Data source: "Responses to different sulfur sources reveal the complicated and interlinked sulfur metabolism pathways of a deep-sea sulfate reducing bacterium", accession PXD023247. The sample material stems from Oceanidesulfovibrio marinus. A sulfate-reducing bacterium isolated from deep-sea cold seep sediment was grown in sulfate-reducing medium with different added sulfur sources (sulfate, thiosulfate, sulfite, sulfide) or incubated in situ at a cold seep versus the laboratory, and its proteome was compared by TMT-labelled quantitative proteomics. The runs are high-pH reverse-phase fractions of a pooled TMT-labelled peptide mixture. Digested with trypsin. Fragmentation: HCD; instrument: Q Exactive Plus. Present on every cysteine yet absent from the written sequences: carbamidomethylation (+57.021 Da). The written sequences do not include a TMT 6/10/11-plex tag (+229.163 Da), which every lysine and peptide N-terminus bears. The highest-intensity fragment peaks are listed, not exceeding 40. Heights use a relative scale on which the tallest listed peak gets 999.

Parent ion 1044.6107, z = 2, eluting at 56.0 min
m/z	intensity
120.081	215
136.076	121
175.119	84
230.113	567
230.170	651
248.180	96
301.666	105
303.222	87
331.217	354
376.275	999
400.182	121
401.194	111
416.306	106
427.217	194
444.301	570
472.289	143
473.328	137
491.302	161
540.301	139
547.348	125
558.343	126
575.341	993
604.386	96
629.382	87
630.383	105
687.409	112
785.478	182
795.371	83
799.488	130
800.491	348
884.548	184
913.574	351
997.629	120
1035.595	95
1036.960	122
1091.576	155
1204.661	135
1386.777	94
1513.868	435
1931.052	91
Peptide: TLMPLVITEEQLDK
Probability: 0.99
Formula: C88[13C]8H164N18[15N]2O28S
Theoretical neutral mass: 2087.1954 Da
Precursor mass error: +5.5 ppm
Share of listed intensity explained: 60%
Bonds covered: 9 of 13
Organism: Oceanidesulfovibrio marinus
Measured neutral mass: 2087.207 Da
Order not fixed by the main ion series: P4-L5, T8-Q11
Peaks accounted for: 376.275 is y1+, 575.341 is b3+, 230.170 is tag ion, 444.301 is b2+, 1513.868 is y11+, 331.217 is b1+, 884.548 is b6+, 785.478 is b5+, 491.302 is y2+, 1091.576 is y7+, 1204.661 is y8+, 547.348 is a3+, 997.629 is b7+, 416.306 is a2+, 604.386 is y3+, 1035.595 is p-H2O++, 303.222 is a1+